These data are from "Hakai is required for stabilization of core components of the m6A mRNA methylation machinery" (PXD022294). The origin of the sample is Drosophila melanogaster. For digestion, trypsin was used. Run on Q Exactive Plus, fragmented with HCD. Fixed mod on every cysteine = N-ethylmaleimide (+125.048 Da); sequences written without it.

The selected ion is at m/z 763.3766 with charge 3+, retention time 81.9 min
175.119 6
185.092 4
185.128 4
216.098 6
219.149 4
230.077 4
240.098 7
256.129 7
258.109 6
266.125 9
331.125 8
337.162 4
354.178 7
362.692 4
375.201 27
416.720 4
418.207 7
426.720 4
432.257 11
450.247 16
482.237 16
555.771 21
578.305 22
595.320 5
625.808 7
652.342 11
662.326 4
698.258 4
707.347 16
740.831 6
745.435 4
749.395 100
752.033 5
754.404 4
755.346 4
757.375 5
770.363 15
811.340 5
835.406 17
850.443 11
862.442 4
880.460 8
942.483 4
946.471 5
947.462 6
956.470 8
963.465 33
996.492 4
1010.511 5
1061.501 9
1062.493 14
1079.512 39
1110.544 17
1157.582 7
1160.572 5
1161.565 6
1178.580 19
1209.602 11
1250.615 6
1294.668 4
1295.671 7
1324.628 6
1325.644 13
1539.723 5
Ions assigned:
y1	175.119
y4	432.257
y5	595.320
y6	652.342
y7	749.395
y7(2+)	375.201
y8	850.443
y10	1079.512
y11	1178.580
y12	1325.644
b2	266.125
b3	337.162
b4	450.247
b5	578.305
b6	707.347
b6(2+)	354.178
b7	835.406
b7(2+)	418.207
b8	963.465
b8(2+)	482.237
b9	1110.544
b9(2+)	555.771
b10	1209.602
b11	1324.628
b13	1539.723
b13(2+)	770.363
y8-H2O(2+)	416.720
y9-H2O	946.471
y9-NH3	947.462
y10-H2O	1061.501
y10-NH3	1062.493
y11-H2O	1160.572
y11-NH3	1161.565
prec-H2O(3+)	757.375
internal AL	185.128
internal NT	216.098
internal DN	230.077
internal TPG	256.129
internal QQ[Deamidated]	258.109
internal DNT	331.125
Putative peptide: HQALQQ[Deamidated]QQFVDNTPGYGSLR, fairly confident
Mods: deamidation on Q6
Formula: C99H150N30O33
Precursor mass error: +4.3 ppm
Intensity explained: 82%
Bonds covered: 16 of 19
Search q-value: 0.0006
Measured neutral mass: 2287.108 Da
Order not fixed by the main ion series: H1-Q2, G17-L19